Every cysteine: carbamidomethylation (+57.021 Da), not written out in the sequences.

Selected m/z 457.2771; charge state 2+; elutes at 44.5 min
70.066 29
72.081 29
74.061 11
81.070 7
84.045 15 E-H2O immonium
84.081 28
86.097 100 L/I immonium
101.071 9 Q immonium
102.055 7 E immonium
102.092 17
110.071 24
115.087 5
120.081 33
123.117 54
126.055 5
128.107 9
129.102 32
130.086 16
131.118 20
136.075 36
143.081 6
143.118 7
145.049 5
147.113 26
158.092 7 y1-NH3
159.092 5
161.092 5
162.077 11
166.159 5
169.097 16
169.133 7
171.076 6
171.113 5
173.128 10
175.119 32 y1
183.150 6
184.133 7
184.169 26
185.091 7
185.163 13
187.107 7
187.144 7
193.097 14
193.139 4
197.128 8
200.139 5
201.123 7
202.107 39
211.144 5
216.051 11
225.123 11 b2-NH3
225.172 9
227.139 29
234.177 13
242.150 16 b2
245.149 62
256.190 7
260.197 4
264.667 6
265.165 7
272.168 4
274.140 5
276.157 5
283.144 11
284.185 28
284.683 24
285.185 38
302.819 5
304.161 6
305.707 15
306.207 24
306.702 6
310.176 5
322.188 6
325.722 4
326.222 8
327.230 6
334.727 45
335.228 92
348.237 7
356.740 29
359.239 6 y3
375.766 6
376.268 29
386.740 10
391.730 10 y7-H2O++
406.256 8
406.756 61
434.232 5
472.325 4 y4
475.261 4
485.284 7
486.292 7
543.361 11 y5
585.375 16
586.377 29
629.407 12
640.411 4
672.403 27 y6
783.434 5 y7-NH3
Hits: {"LQEALIAR": "90%"}
Elemental formula: C40H72N12O12; Bond coverage: 5 of 7; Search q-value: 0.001; From protein: Golgb1 protein (Golgb1, B2RWW2); Stretches of unproven order: L1-Q2, I6-A7

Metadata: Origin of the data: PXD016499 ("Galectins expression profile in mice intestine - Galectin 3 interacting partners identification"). Biological source: Mus musculus. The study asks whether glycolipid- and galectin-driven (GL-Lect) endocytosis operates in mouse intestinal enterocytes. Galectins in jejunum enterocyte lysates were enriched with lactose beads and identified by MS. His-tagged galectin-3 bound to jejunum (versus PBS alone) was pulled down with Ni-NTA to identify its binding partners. Experimental condition: strain: C57BL/6; material: jejunum enterocytes. Proteolytic enzyme: trypsin. Dissociation method: HCD.